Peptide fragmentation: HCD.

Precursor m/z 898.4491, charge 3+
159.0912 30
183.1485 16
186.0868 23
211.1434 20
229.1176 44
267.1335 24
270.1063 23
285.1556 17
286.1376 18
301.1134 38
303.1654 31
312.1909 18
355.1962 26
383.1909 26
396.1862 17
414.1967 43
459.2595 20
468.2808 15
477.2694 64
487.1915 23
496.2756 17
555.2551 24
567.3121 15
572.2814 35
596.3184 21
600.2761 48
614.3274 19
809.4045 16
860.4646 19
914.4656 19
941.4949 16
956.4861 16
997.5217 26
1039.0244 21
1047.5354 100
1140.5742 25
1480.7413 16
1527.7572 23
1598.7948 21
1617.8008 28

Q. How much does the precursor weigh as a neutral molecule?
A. It is 2692.325 Da, since (m/z − 1.00728) × 3 gives that value.

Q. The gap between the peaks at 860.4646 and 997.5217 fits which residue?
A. Spacing 137.0571 -> histidine (H), residue mass 137.0589.

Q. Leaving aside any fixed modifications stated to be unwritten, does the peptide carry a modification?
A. No, there is none to report.

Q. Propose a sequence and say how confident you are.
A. LDGQWPDGLLASDNTLHFVHPLTF [99%]

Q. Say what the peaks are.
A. 1047.5354 (y19++), 477.2694 (y4), 600.2761 (b5), 229.1176 (b2), 414.1967 (b4), 301.1134 (internal-DGQ), 572.2814 (a5), 159.0912 (Imm-W), 997.5217 (y8), 383.1909 (internal-PDGL), 1140.5742 (y20++), 267.1335 (y2), 1527.7572 (y13), 487.1915 (internal-DGQW), 186.0868 (internal-GQ), 270.1063 (internal-PDG), 596.3184 (y5-H2O), 1598.7948 (y14), 1039.0244 (y19-NH3++), 459.2595 (y4-H2O), 211.1434 (internal-PL), 614.3274 (y5), 860.4646 (y7), 286.1376 (b3), 312.1909 (internal-PLT), 396.1862 (b4-H2O), 496.2756 (internal-PDGLL), 941.4949 (y17++), 183.1485 (internal-PL-CO), 567.3121 (internal-PDGLLA)

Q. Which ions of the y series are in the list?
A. y2, y4, y5, y7, y8, y13, y14, y17, y19 and y20.

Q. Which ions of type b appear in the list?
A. b2, b3, b4 and b5.

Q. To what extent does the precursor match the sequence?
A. The computed m/z is 898.4501; the error is therefore -1.1 ppm.